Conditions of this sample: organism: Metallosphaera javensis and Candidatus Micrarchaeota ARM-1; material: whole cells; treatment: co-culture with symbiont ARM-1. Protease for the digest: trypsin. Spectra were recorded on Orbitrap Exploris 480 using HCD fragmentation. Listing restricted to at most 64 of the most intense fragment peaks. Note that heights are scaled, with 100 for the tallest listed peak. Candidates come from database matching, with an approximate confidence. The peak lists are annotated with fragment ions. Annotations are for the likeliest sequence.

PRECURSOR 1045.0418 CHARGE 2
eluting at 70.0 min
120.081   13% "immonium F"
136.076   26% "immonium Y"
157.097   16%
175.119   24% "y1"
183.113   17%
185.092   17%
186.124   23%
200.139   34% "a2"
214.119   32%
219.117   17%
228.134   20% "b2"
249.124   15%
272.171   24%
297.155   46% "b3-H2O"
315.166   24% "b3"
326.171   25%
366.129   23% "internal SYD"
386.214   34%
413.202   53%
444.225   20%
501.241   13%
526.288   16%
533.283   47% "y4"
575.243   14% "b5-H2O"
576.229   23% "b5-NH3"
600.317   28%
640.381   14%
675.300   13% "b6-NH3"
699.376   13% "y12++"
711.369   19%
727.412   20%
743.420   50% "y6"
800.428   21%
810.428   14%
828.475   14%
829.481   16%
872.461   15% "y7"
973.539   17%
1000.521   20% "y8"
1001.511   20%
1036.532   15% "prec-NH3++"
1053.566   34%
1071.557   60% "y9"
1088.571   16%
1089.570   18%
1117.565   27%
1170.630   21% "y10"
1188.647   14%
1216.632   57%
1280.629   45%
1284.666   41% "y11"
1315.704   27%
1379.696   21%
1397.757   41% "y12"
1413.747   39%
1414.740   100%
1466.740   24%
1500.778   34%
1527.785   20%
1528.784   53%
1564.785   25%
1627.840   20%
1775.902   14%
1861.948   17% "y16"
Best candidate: QVSYDVINVAQEPLPFNR - firm, 99%
PTMs: none; Calculated monoisotopic mass: 2088.0640 Da; Mass error: +2.4 ppm; Intensity explained: 35%
Apparently also in the isolation window: NVTFVNPEVDFVSPGTLPR (2+, m/z 1044.54): b2 = 214.119, y2 = 272.171, y6 = 640.381, y7 = 727.412, y10 = 1088.571, y14 = 1527.785